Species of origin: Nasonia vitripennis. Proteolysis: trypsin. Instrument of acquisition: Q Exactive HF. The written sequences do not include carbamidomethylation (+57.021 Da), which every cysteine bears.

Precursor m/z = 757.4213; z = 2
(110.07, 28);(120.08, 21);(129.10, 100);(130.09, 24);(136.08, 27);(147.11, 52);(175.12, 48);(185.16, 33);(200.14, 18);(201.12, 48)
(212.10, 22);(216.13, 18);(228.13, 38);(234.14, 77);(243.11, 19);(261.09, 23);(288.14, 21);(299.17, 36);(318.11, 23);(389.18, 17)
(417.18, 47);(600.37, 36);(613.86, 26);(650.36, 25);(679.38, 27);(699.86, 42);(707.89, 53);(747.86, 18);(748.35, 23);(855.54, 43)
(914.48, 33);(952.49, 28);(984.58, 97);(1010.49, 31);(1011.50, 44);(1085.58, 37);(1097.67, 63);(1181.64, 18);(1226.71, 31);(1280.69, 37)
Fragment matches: 147.11 (y1), 234.14 (y2), 600.37 (y6), 855.54 (y8), 984.58 (y9), 1097.67 (y10), 1226.71 (y11), 613.86 (y11^2), 679.38 (y12^2), 707.89 (y13^2), 288.14 (b3), 417.18 (b4), 914.48 (b8), 1181.64 (b11), 1280.69 (b12), 130.09 (y1-NH3), 216.13 (y2-H2O), 129.10 (a2), 261.09 (internal-ME), 318.11 (internal-GME)
Rank 1: VGMEIEVRPGLVSK (99%)
Chemical formula: C66H116N18O20S; Share of listed intensity explained: 58%; Protein match: protein-synthesizing GTPase (100123987, A0A7M7G8F3); Position in protein: 291-304; Precursor neutral mass: 1512.828 Da; Residues whose order the peaks leave open: V7-R8, P9-L11